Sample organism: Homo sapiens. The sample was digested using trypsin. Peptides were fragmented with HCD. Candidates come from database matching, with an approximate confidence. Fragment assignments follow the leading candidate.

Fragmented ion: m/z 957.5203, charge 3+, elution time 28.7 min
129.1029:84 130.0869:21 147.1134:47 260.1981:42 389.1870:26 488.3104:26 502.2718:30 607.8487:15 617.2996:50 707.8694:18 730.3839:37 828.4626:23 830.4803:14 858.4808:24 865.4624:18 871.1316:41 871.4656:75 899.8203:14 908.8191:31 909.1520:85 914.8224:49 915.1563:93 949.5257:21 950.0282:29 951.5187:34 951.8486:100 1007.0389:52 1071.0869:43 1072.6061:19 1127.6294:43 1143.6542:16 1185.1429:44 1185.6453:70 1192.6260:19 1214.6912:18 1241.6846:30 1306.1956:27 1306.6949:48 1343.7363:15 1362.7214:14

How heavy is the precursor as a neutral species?
Applying (m/z − 1.00728) × 3 yields 2869.539 Da.

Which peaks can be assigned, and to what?
951.8486 -> p-NH3(3+), 915.1563 -> y24(3+) M+1, 129.1029 -> y1-H2O, 1185.6453 -> y21(2+) M+1, 1007.0389 -> y18(2+), 617.2996 -> b5, 914.8224 -> y24(3+), 147.1134 -> y1, 1185.1429 -> y21(2+), 1127.6294 -> y20(2+), 1071.0869 -> y19(2+), 260.1981 -> y2, 730.3839 -> b6, 951.5187 -> p-H2O(3+), 502.2718 -> b4, 1241.6846 -> y22(2+), 950.0282 -> y17(2+) M+1, 389.1870 -> b3, 488.3104 -> y4, 858.4808 -> b7, 828.4626 -> y15(2+), 949.5257 -> y17(2+), 130.0869 -> y1-NH3, 707.8694 -> b12(2+), 1214.6912 -> y11, 1143.6542 -> y10, 607.8487 -> y11(2+), 1343.7363 -> y12, 1362.7214 -> b24(2+), 830.4803 -> y7

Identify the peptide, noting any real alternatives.
KMEIDLKDLEAQIEAANKARDEVIK
Probability correct: 99%